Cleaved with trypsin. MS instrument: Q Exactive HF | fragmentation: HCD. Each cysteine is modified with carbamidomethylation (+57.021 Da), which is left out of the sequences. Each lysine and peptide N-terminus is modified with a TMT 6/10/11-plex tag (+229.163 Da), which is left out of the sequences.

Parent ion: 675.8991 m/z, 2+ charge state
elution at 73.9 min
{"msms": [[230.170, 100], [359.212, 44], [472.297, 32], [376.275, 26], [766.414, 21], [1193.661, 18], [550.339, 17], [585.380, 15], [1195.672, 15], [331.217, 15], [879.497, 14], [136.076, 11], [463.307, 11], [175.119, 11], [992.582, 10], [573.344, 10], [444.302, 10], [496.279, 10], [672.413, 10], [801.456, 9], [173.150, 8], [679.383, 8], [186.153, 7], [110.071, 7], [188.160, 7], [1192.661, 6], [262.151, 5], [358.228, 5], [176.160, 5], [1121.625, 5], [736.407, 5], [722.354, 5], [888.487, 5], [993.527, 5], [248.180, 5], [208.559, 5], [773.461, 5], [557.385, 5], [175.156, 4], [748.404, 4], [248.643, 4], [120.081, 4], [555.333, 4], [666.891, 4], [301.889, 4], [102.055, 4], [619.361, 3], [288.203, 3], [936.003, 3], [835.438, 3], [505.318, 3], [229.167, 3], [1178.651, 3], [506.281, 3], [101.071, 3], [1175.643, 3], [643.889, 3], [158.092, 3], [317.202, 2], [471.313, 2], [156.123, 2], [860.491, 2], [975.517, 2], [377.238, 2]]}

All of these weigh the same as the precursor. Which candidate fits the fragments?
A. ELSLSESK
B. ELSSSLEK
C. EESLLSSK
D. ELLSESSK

D, ELLSESSK. Match counts for b and y ions: 10 for A, 7 for B, 8 for C and 14 for D.

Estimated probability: 99%
Peak assignments:
  102.055 Imm-E
  230.170 intact tag
  331.217 a1
  359.212 b1
  376.275 y1
  444.302 a2
  463.307 y2
  472.297 b2
  550.339 y3
  557.385 a3
  585.380 b3
  666.891 prec-H2O^2
  672.413 b4
  679.383 y4
  748.404 y5-H2O
  766.414 y5
  773.461 a5
  801.456 b5
  860.491 a6
  879.497 y6
  888.487 b6
  975.517 b7
  992.582 y7